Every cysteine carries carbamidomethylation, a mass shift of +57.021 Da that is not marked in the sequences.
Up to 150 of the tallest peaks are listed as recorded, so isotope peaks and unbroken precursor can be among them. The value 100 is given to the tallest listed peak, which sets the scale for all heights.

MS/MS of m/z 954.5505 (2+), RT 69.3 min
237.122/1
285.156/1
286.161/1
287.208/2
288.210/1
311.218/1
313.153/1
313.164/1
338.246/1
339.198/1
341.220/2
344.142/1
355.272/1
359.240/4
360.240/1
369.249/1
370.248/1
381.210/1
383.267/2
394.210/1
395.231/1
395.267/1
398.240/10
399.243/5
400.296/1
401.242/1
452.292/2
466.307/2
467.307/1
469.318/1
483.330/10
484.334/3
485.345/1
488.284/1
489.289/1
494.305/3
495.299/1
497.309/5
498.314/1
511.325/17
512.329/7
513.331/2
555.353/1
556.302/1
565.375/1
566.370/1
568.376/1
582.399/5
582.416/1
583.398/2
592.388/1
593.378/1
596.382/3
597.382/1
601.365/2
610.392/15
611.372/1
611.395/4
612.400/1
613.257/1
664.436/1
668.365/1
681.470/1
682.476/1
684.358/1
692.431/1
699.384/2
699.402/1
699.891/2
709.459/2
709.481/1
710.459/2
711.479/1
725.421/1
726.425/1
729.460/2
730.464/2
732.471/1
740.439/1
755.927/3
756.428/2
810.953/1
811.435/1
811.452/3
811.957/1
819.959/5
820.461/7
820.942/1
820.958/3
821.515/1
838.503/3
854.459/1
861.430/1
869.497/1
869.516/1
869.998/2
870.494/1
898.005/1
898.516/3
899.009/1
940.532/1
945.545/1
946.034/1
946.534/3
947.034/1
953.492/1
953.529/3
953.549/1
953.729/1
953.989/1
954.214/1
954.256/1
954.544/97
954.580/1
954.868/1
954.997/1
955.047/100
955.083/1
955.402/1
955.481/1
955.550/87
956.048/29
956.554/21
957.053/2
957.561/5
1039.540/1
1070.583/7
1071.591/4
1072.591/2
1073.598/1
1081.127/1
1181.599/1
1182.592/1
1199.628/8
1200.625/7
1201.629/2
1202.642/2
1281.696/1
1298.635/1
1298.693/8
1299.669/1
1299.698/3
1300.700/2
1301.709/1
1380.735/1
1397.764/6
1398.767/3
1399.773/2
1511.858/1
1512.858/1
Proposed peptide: LGVQIVVEDPEKLEAIR (confidence 99%)
Elemental formula: C85H146N22O27 | Monoisotopic mass: 1907.0728 Da | Error: +7.2 ppm | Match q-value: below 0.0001 | Measured neutral mass: 1907.086 Da | Order not fixed by the main ion series: D9-E11, I16-R17
Fragment annotation: 359.240 y3, 488.284 y4, 601.365 y5, 729.460 y6, 1070.583 y9, 1199.628 y10, 1298.693 y11, 1397.764 y12, 699.384 y12^2+, 755.927 y13^2+, 819.959 y14^2+, 869.497 y15^2+, 898.005 y16^2+, 398.240 b4, 511.325 b5, 610.392 b6, 709.459 b7, 838.503 b8, 810.953 b15^2+, 1380.735 y12-17, 811.435 y14-17^2+, 381.210 b4-17, 592.388 b6-18, 692.431 b7-17, 370.248 a4, 483.330 a5, 582.399 a6, 681.470 a7, 945.545 p-18^2+, 946.034 p-17^2+, 954.544 p^2+, 285.156 internal GVQ, 341.220 internal VQI, 344.142 internal VED, 668.365 internal PEKLEA, 286.161 internal GVQ isotope, 360.240 y3 isotope, 399.243 b4 isotope, 484.334 a5 isotope, 489.289 y4 isotope, 512.329 b5 isotope, 513.331 b5 2nd isotope, 583.398 a6 isotope, 611.395 b6 isotope, 612.400 b6 2nd isotope, 682.476 a7 isotope, 699.891 y12^2+ isotope, 710.459 b7 isotope, 756.428 y13^2+ isotope, 820.461 y14^2+ isotope, 820.958 y14^2+ 2nd isotope, 1071.591 y9 isotope, 1072.591 y9 2nd isotope, 1073.598 y9 3rd isotope, 1200.625 y10 isotope, 1201.629 y10 2nd isotope, 1202.642 y10 3rd isotope, 1299.698 y11 isotope, 1300.700 y11 2nd isotope, 1301.709 y11 3rd isotope, 1398.767 y12 isotope, 1399.773 y12 2nd isotope

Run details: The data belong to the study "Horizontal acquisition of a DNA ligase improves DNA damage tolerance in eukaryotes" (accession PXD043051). The sample material stems from Adineta vaga. The digesting enzyme was trypsin. The spectra were recorded on timsTOF Pro.